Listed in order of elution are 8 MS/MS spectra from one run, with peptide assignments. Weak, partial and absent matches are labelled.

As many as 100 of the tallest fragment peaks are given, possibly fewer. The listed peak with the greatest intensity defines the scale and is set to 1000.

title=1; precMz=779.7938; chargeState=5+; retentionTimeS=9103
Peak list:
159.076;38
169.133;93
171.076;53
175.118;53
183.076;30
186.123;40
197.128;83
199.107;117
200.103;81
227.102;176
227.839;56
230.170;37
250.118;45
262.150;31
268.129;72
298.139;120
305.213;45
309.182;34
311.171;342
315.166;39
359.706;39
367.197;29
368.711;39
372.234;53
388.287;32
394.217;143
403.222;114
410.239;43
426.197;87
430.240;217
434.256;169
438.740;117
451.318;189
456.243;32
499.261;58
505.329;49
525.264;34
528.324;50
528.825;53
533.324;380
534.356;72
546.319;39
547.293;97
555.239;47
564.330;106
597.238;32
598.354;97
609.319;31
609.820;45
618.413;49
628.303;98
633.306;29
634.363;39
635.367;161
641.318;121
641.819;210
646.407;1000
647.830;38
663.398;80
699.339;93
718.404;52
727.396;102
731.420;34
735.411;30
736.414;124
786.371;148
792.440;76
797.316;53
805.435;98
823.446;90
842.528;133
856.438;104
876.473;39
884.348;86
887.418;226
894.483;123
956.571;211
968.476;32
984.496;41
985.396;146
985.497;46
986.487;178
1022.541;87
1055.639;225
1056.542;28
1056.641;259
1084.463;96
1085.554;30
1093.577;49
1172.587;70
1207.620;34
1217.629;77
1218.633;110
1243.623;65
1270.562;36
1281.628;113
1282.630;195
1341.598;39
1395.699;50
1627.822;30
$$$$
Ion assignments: y1 = 451.318, b3 = 564.330, b4 = 635.367, b5 = 736.414, b6 = 823.446, b7 = 894.483, b8 = 1022.541, b9 = 1093.577, b10 = 1207.620, b12 = 1395.699, y2-NH3 = 505.329, b3-H2O = 546.319, b5-H2O = 718.404, b6-H2O = 805.435, b7-H2O = 876.473, cleaved tag = 305.213
Peptide candidates:
#1 [TMTpro]-GTTATSAQANSTPTSVASVVTSAES[Phospho]PASRQAAAK[TMTpro] selected as M+1 (prob. 20%)
#2 [TMTpro]-GTTATSAQANSTPTSVAS[Phospho]VVTSAESPASRQ[Deamidated]AAAK[TMTpro] (prob. 15%)
#3 [TMTpro]-GTTATSAQANSTPTS[Phospho]VASVVTSAESPASRQAAAK[TMTpro] selected as M+1 (prob. 10%)
#4 [TMTpro]-GTTATSAQANSTPTSVAS[Phospho]VVTSAESPASRQAAAK[TMTpro] selected as M+1 (prob. 10%)

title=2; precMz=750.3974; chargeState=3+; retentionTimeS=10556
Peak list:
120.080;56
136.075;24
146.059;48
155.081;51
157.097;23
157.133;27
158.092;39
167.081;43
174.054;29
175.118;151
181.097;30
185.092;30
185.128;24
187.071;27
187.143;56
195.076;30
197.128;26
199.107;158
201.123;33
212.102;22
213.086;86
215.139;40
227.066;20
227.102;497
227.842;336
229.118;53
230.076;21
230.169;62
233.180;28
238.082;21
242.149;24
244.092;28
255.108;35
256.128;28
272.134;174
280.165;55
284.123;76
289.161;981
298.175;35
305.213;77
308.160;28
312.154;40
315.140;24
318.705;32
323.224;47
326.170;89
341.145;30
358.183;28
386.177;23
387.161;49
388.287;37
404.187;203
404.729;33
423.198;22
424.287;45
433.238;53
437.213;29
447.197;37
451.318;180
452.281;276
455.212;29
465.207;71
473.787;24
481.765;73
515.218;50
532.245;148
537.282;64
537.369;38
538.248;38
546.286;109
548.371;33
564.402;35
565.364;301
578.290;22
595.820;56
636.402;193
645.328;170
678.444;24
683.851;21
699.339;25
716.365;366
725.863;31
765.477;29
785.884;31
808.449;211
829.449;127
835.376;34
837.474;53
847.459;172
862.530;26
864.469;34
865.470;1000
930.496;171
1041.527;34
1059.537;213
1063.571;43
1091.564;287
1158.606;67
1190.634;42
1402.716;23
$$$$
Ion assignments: y1 = 175.118, y2 = 289.161, y3 = 404.187, y4 = 532.245, y5 = 645.328, y6 = 716.365, y7 = 829.449, y8 = 930.496, y9 = 1059.537, y10 = 1158.606, b1 = 452.281, b2 = 565.364, b3 = 636.402, b5 = 808.449, b6 = 865.470, b8 = 1091.564, b9 = 1190.634, y1-NH3 = 158.092, y2-NH3 = 272.134, y3-H2O = 386.177, y3-NH3 = 387.161, y4-NH3 = 515.218, y6-NH3 = 699.339, y9-H2O = 1041.527, y12-H2O²⁺ = 683.851, b6-H2O = 847.459, b11-H2O = 1402.716, a1 = 424.287, a2 = 537.369, a6 = 837.474, a8 = 1063.571, internal GP = 155.081, internal IA-CO = 157.133, internal IA = 185.128, internal AD = 187.071, internal TI-CO = 187.143, internal TI-H2O = 197.128, internal PE-CO = 199.107, internal EV-CO = 201.123, internal GGP = 212.102, internal TI = 215.139, internal PE = 227.102, internal EV = 229.118, internal N[Deamidated]N = 230.076, internal LQ = 242.149, internal QN[Deamidated] = 244.092, internal GPE = 284.123, internal PEV-H2O = 308.160, internal PEV = 326.170, internal GGPE = 341.145, internal PEVE = 455.212, immonium F = 120.080, cleaved tag = 305.213
Peptide candidates:
#1 [TMTpro]-FIADGGPEVETIALQN[Deamidated]NR (prob. 98%)

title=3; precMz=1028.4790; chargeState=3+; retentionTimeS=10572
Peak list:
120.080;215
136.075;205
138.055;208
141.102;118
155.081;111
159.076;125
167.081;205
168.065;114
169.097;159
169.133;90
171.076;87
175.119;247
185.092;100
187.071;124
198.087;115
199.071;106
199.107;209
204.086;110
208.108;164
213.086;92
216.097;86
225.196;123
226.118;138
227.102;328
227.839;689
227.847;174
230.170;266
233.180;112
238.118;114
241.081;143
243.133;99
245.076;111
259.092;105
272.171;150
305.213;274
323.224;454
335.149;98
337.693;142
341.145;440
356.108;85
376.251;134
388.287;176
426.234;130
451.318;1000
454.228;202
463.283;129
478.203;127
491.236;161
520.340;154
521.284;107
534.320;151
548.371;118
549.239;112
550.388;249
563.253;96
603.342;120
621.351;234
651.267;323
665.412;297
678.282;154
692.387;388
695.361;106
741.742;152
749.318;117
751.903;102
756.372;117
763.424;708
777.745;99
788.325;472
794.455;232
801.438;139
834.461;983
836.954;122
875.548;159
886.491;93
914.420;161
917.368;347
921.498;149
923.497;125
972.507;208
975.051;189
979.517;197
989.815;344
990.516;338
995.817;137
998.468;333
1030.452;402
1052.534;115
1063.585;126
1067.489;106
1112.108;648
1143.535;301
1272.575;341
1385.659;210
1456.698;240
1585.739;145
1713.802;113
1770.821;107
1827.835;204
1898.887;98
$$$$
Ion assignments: y1 = 175.119, y2 = 335.149, y4 = 491.236, y5 = 651.267, y6 = 788.325, y7 = 917.368, y8 = 1030.452, y9 = 1143.535, y10 = 1272.575, y11 = 1385.659, y12 = 1456.698, y13 = 1585.739, y15 = 1713.802, y16 = 1770.821, y17 = 1827.835, y17²⁺ = 914.420, y18 = 1898.887, y19²⁺ = 998.468, b1 = 376.251, b2 = 463.283, b3 = 534.320, b4 = 621.351, b5 = 692.387, b6 = 763.424, b7 = 834.461, b8 = 921.498, b4-H2O = 603.342, b9-H3PO4 = 990.516, prec-H3PO4³⁺ = 995.817, internal PAG = 226.118, cleaved tag = 305.213
Peptide candidates:
#1 [TMTpro]-ASASAAASS[Phospho]PAGGGAEALELLEHC[Carbamidomethyl]GVC[Carbamidomethyl]R (prob. 98%)

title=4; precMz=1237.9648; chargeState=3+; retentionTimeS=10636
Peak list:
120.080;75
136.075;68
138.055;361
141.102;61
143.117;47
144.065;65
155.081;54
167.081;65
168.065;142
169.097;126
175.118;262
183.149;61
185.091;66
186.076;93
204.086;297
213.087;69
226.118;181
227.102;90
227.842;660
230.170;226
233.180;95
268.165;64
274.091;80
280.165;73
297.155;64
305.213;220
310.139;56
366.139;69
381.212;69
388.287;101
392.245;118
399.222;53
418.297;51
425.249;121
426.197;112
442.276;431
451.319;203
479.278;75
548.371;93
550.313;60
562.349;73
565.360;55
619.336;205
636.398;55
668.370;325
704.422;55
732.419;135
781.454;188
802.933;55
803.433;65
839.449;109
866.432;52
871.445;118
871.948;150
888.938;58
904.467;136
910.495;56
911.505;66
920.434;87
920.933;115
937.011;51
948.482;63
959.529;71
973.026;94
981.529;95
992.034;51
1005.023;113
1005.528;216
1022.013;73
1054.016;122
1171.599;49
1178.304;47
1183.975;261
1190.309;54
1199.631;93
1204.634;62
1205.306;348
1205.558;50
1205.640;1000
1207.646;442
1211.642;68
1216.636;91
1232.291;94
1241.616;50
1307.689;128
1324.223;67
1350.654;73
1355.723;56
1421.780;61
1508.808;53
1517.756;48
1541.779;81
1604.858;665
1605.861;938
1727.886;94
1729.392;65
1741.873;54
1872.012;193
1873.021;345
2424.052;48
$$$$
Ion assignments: y1 = 175.118, y4 = 442.276, y6 = 668.370, y7 = 781.454, y8 = 910.495, y9 = 981.529, y12 = 1307.689, y15 = 1604.858, y15²⁺ = 802.933, y18 = 1872.012, b1 = 392.245, b2 = 479.278, b3 = 550.313, b11²⁺ = 920.434, b14²⁺ = 1054.016, y4-NH3 = 425.249, y19-H2O²⁺ = 992.034, b4-H3PO4 = 619.336, b5-H3PO4 = 732.419, b7-H3PO4 = 904.467, b11-H3PO4 = 1741.873, b11-H3PO4²⁺ = 871.445, b13-H3PO4²⁺ = 948.482, b14-H3PO4²⁺ = 1005.023, internal PGI = 268.165, internal PQA = 297.155, internal PSLT = 399.222, internal PQAE = 426.197, cleaved tag = 305.213, y15²⁺ 13C = 803.433, b11-H3PO4²⁺ 13C = 871.948, y8 13C = 911.505, b11²⁺ 13C = 920.933, b14-H3PO4²⁺ 13C = 1005.528, y15 13C = 1605.861, y18 13C = 1873.021
Peptide candidates:
#1 [TMTpro]-SSAS[Phospho]IGDM[Oxidation]EK[TMTpro]EPGIPSLTPQAELPEPAVR selected as M+1 (prob. 95%)
#2 [TMTpro]-SSAS[Phospho]IGDM[Oxidation]EK[TMTpro]EPGIPSLTPQ[Deamidated]AELPEPAVR (prob. 5%)
A deamidated peptide is hard to tell from a heavier isotope of the unmodified one.

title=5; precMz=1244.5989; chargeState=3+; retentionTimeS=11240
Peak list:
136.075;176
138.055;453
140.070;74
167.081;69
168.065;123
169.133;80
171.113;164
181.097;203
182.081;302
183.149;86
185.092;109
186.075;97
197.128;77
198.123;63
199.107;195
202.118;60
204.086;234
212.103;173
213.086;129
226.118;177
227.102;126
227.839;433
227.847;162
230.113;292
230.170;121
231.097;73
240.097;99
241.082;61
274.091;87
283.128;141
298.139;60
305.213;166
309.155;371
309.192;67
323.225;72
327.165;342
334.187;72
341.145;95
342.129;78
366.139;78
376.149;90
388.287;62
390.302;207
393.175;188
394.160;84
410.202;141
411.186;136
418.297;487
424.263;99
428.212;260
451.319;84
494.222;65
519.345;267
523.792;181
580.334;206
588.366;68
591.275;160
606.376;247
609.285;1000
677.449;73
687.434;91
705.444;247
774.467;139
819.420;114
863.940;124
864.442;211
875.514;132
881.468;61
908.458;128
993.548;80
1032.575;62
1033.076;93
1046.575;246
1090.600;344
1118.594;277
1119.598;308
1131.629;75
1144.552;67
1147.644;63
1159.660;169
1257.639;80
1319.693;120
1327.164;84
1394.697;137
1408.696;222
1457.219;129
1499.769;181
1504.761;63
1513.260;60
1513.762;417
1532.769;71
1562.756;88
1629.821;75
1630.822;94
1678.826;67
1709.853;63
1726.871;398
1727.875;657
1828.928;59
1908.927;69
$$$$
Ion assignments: y1 = 182.081, y2 = 283.128, y3 = 411.186, y5 = 609.285, y7 = 819.420, y13 = 1532.769, y14 = 1629.821, y15 = 1726.871, y15²⁺ = 863.940, b1 = 418.297, b2 = 519.345, b3 = 606.376, b4 = 705.444, b8 = 1144.552, b9 = 1257.639, y3-H2O = 393.175, y3-NH3 = 394.160, y4-H2O = 494.222, y5-H2O = 591.275, y15-NH3 = 1709.853, b3-H2O = 588.366, b4-H2O = 687.434, b5-H3PO4 = 774.467, b6-H3PO4 = 875.514, b8-H3PO4 = 1046.575, b9-H3PO4 = 1159.660, b10-H3PO4 = 1319.693, b13-H3PO4 = 1678.826, b25-H3PO4²⁺ = 1513.260, a1 = 390.302, a4 = 677.449, internal PEA = 298.139, internal QTP-H2O = 309.155, internal QTP = 327.165, internal PTQT = 428.212, immonium Y = 136.075, cleaved tag = 305.213, y15²⁺ 13C = 864.442, y14 13C = 1630.822, y15 13C = 1727.875
Peptide candidates:
#1 [TMTpro]-ITSVS[Phospho]TGNLC[Carbamidomethyl]TEEQTPPPRPEAYPIPTQTY (prob. 80%)
#2 [TMTpro]-ITSVST[Phospho]GNLC[Carbamidomethyl]TEEQTPPPRPEAYPIPTQTY (prob. 20%)
The doubt is over which residue is modified.

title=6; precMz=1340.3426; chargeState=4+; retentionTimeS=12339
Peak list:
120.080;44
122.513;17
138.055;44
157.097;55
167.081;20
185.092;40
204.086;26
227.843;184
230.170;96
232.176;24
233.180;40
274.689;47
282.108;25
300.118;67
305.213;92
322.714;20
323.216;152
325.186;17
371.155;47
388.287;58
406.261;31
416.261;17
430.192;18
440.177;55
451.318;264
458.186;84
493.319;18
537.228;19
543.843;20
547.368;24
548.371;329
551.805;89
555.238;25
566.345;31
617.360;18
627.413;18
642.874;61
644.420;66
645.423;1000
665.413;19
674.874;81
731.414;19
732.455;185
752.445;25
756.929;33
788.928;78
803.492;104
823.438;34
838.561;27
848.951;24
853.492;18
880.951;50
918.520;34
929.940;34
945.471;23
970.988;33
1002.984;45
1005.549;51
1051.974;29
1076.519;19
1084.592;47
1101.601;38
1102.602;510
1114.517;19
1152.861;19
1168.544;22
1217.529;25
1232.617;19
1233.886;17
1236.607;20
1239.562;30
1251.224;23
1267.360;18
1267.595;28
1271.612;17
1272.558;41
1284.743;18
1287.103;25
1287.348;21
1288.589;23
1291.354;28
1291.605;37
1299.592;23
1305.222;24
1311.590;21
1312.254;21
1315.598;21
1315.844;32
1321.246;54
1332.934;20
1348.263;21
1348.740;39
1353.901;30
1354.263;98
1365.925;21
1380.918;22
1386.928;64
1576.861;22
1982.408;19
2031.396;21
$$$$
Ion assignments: no ion series assigned
Peptide candidates: unknown

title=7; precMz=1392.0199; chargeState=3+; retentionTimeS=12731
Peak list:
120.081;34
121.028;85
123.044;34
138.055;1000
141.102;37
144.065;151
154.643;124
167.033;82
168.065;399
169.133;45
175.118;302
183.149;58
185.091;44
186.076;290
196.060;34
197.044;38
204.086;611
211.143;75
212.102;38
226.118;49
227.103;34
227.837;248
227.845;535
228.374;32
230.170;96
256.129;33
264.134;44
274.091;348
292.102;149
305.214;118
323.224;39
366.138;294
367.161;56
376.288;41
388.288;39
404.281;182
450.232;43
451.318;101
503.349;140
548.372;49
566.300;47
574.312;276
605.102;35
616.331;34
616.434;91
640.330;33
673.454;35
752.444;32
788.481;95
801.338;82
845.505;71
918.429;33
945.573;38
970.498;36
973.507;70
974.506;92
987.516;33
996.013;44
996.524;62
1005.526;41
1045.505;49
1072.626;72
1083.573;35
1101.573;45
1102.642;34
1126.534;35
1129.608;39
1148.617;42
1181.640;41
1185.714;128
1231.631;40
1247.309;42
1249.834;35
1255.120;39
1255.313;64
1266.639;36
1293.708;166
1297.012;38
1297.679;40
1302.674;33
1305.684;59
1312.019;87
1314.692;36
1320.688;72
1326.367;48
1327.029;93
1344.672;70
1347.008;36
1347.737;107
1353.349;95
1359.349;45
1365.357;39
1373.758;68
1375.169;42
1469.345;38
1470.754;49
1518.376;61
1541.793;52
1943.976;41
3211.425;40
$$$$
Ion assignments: y1 = 175.118, y10²⁺ = 574.312, b1 = 404.281, b2 = 503.349, b3 = 616.434, b4 = 673.454, b5 = 788.481, b6 = 845.505, b8 = 1072.626, b9 = 1185.714, y10-H2O = 1129.608, y11-NH3 = 1231.631, y19-H3PO4²⁺ = 996.013, y29-NH3 = 3211.425, a1 = 376.288, immonium F = 120.081, cleaved tag = 305.214, y19-H3PO4²⁺ 13C = 996.524
Peptide candidates:
#1 [TMTpro]-VVLGDGVQLPPGDYSTT[Phospho]PGGTLFS[Phospho]TTPGGTRIIYDR selected as M+2 (prob. 15%)
#2 [TMTpro]-VVLGDGVQLPPGDYSTT[Phospho]PGGTLFSTT[Phospho]PGGTRIIYDR selected as M+2 (prob. 10%)
#3 [TMTpro]-VVLGDGVQLPPGDYS[Phospho]TTPGGTLFS[Phospho]TTPGGTRIIYDR selected as M+2 (prob. 10%)
#4 [TMTpro]-VVLGDGVQLPPGDYSTT[Phospho]PGGTLFST[Phospho]TPGGTRIIYDR selected as M+2 (prob. 5%)
The doubt is over which residue is modified.

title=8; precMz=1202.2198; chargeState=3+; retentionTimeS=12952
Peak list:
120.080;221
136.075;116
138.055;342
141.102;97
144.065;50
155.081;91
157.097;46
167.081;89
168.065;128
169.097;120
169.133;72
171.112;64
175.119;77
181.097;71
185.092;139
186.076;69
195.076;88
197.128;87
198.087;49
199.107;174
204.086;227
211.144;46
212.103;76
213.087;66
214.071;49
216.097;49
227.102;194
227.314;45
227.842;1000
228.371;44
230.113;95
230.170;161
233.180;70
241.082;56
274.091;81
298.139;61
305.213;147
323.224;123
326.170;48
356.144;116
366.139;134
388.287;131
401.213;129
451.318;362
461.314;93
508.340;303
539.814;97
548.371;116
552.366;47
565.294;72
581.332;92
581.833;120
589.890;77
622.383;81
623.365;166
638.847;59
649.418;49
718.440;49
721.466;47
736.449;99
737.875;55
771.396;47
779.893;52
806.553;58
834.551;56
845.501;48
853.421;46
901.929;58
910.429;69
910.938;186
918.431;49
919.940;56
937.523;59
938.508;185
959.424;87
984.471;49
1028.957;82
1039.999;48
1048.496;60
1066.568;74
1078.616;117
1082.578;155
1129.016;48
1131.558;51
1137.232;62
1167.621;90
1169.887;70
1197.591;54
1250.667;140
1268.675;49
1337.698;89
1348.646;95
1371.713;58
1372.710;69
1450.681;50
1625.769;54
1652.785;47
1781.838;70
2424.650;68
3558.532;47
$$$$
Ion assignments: y1 = 451.318, y2 = 508.340, y3 = 623.365, y4 = 736.449, y6 = 938.508, y7 = 1066.568, b1 = 461.314, b3 = 721.466, b4 = 834.551, b6 = 1078.616, b6²⁺ = 539.814, y4-H2O = 718.440, b7-H3PO4²⁺ = 581.332, b8-H3PO4²⁺ = 638.847, b13-H2O²⁺ = 959.424, a4 = 806.553, immonium F = 120.080, cleaved tag = 305.213, b7-H3PO4²⁺ 13C = 581.833
Peptide candidates:
#1 [TMTpro]-RIFIEDT[Phospho]DSETEDFAGFT[Phospho]QSDLN[Deamidated]GK[TMTpro] (prob. 80%)
#2 [TMTpro]-RIFIEDT[Phospho]DS[Phospho]ETEDFAGFTQSDLNGK[TMTpro] selected as M+1 (prob. 5%)

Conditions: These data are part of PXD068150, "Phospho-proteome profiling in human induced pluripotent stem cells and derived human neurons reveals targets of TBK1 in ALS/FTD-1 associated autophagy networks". Origin (species): Homo sapiens. Proteins were proteolysed with trypsin. The peptide ions were fragmented by HCD.